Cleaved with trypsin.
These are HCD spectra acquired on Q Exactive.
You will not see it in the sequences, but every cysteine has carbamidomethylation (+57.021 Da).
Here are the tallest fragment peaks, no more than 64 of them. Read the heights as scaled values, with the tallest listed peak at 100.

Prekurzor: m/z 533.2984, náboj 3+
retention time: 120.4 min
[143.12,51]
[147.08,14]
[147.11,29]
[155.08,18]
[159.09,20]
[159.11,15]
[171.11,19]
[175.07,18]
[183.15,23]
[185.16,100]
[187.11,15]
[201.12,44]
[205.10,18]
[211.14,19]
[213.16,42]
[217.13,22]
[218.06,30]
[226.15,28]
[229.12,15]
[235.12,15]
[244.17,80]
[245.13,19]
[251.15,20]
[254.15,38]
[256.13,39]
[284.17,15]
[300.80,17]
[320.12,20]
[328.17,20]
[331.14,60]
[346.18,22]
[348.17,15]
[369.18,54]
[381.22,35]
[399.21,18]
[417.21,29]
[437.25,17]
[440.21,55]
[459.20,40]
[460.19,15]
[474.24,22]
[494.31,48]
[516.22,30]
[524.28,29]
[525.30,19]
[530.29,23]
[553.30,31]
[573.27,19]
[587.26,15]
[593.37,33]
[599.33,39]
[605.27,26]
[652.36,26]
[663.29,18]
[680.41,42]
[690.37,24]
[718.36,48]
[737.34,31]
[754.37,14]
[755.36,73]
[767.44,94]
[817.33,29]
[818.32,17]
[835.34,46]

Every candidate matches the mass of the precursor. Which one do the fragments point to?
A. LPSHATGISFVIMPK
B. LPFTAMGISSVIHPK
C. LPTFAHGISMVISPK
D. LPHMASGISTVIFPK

LPFTAMGISSVIHPK, labeled B.

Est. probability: 99%
Assignments:
147.11,y1
183.15,a2
211.14,b2
226.15,y2-H2O
244.17,y2
328.17,PFT-H2O internal
346.18,PFT internal
381.22,y3
417.21,PFTA internal
437.25,SVIH internal
494.31,y4
530.29,b5
593.37,y5
605.27,PFTAMG internal
680.41,y6
690.37,a7
718.36,b7
767.44,y7